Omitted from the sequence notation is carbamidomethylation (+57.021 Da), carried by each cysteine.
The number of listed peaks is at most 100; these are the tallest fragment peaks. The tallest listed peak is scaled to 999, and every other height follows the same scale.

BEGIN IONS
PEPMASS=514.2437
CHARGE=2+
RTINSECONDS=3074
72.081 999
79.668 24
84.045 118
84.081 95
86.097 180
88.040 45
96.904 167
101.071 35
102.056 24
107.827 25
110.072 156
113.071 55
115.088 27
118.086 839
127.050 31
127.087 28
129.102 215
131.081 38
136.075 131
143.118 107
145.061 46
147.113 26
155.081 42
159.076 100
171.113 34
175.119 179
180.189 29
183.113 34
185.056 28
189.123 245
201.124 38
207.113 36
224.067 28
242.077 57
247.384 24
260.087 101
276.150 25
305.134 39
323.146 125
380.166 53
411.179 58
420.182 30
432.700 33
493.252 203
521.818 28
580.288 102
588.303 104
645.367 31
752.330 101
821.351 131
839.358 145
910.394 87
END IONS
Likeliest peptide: ANHGLSGDSAV
Assignment confidence: near certain
Chemical formula: C41H66N14O17 | Calculated mass: 1026.4730 Da | Mass error: -0.2 ppm | Backbone bonds with an ion: 7 of 10 | Measured neutral mass: 1026.473 Da
Ions assigned: {"imm(V)": 72.081, "imm(L/I)": 86.097, "imm(D)": 88.040, "imm(H)": 110.072, "y1": 118.086, "int. SG-H2O": 127.050, "int. SA-CO": 131.081, "int. SG": 145.061, "int. SA": 159.076, "y2-H2O": 171.113, "int. LS-H2O": 183.113, "y2": 189.123, "int. LS": 201.124, "int. SGD-H2O": 242.077, "int. SGD": 260.087, "y3": 276.150, "b3-H2O": 305.134, "b3": 323.146, "b4": 380.166, "b9-H2O++": 411.179, "b9++": 420.182, "b5": 493.252, "b6": 580.288, "b8": 752.330, "b9-H2O": 821.351, "b9": 839.358, "b10": 910.394}

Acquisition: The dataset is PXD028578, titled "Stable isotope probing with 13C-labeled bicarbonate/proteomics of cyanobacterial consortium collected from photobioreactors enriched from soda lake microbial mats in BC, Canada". Sample origin: Phormidium sp. OSCR. Experimental condition: material: cell pellet; treatment: 13C-bicarbonate (2% 13C); setting: stirred photobioreactor, 16:8 h light:dark. Enzyme: trypsin. Tandem mass spectra were obtained on Q Exactive by means of HCD fragmentation.